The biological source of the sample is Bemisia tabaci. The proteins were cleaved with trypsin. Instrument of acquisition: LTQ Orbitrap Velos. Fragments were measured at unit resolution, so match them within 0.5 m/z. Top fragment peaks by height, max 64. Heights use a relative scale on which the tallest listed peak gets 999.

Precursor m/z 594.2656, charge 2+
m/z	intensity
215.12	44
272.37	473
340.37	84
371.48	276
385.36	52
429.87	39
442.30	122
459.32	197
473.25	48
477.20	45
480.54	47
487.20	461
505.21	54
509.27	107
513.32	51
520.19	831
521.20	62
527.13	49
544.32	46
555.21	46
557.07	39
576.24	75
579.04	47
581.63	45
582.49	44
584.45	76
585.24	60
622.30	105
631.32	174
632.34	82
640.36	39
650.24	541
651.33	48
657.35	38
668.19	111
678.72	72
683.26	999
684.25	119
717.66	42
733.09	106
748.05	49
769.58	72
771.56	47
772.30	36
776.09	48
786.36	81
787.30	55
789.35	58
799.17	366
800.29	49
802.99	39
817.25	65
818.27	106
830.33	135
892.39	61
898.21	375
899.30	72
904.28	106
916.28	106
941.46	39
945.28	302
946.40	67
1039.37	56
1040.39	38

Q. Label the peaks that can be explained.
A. 520.19 y(4), 683.26 y(5) +Y, 830.33 y(6) +F, 945.28 y(7) +D, 473.25 y(7)^2+, 505.21 b(4), 668.19 b(5) +Y, 817.25 b(6) +C[Methylthio], 916.28 b(7) +V, 487.20 b(4)-18, 650.24 b(5)-18, 799.17 b(6)-18, 215.12 a(2), 477.20 a(4), 521.20 y(4) isotope, 651.33 b(5)-18 isotope, 684.25 y(5) isotope, 800.29 b(6)-18 isotope, 946.40 y(7) isotope

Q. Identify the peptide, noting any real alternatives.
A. EIDFYC[Methylthio]VPR (confidence 0.99)

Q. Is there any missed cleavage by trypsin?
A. No, none.

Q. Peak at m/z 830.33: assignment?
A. Ion: y(6). m/z: 830.33. Corresponds to the last 6 residues (FYCVPR), charge 1+.

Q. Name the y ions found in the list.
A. y4, y5, y6 and y7.